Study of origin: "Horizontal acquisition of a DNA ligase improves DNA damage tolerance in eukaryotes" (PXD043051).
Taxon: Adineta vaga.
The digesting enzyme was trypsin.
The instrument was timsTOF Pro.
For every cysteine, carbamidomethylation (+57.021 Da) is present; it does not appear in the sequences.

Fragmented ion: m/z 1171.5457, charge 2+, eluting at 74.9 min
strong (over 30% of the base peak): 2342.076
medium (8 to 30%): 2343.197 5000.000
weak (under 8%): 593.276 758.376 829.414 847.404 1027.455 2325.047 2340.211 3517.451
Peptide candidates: {"FGQQCLIQFEDFANHNAFR": 0.60, "anything else": 0.40}
Peak identities: y6 (758.376), y7 (829.414), b7 (847.404), p (2342.076)